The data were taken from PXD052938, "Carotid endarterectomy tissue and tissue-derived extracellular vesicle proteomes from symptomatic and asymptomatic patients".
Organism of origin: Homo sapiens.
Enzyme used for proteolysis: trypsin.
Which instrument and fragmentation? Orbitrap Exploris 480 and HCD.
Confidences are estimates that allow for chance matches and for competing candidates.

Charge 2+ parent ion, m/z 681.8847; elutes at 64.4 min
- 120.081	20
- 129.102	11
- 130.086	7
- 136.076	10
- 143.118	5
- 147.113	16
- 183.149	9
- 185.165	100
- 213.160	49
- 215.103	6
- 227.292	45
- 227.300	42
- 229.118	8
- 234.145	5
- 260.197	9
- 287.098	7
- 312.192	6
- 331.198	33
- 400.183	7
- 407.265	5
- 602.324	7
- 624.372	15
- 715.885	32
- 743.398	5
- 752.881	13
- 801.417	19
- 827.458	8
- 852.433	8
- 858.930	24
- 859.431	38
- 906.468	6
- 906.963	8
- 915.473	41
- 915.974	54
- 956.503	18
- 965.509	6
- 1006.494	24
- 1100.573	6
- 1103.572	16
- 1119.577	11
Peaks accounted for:
* 147.11 = y1
* 260.20 = y2
* 407.27 = y3
* 624.37 = y10 2+
* 827.46 = b7
* 956.50 = b8
* 1103.57 = b9
* 129.10 = y1-H2O
* 130.09 = y1-NH3
* 120.08 = imm. F
Assignment: DRLVTLEEFLK (prob. 0.85)
PTMs: none
Elemental formula: C62H103N15O19
Precursor mass error: -0.5 ppm
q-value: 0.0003
Protein: Nucleobindin-2 (NUCB2, P80303)
Location: 310-320